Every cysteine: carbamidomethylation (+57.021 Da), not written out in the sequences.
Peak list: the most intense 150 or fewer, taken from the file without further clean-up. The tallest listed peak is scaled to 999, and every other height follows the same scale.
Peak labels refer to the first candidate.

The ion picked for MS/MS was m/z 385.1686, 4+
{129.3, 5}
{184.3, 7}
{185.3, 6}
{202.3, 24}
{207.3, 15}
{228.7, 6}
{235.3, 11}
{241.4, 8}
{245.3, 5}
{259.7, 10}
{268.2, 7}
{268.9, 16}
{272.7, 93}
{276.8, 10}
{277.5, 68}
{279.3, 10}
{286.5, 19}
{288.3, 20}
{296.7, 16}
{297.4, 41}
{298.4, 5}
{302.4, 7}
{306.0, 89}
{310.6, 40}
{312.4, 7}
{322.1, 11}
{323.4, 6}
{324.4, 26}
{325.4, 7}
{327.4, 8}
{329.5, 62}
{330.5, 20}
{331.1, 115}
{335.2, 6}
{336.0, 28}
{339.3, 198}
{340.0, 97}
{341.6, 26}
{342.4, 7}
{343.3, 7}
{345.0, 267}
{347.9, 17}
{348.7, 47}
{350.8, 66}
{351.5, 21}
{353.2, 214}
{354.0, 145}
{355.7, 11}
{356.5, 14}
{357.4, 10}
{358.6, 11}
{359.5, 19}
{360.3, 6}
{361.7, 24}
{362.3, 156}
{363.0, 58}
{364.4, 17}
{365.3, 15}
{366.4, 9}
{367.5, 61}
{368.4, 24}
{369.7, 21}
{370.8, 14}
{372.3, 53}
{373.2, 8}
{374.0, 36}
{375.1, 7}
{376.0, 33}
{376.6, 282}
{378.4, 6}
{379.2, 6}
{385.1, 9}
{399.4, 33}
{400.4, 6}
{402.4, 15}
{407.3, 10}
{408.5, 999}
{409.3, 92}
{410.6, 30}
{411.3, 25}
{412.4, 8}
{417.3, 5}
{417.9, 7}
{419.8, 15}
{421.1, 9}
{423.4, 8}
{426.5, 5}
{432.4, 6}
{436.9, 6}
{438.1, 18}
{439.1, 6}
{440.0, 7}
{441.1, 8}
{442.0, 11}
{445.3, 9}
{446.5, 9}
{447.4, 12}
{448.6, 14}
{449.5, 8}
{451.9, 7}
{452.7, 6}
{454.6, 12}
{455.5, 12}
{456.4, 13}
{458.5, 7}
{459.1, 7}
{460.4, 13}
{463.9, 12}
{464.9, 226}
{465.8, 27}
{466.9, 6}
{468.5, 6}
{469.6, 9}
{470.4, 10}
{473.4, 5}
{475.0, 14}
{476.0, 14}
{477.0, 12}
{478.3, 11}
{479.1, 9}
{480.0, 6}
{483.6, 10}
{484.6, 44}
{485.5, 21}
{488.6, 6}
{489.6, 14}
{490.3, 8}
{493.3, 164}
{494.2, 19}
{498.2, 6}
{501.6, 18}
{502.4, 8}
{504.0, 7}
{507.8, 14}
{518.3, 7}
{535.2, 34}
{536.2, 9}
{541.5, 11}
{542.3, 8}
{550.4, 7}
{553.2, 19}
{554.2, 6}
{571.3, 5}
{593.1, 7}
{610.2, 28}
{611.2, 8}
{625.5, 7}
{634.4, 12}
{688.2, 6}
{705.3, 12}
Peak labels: 408.5 y7++; 272.7 y7+++; 464.9 y8++; 493.3 y9++; 362.3 b7++; 535.2 b5-H2O; 353.2 b7-H2O++; 306.0 b6++ or b3-H2O; 536.2 b5-H2O isotope
Rank 1: GHENDGLDEDHTAK
Certainty: 99%
Mods: none
Monoisotopic mass: 1536.6441 Da
Error: +0.8 ppm
Intensity explained: 38%
Cleavages seen: 3 of 13
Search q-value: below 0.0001
Protein's organism: Magallana gigas
Precursor neutral mass: 1536.645 Da
Order not fixed by the main ion series: G1-D5, D8-K14

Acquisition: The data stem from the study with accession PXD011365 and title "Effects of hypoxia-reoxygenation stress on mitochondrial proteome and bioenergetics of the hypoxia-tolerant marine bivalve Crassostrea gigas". Organism(s): Magallana gigas. Proteolysis: trypsin. Expect fragment mass errors of up to 0.5 m/z.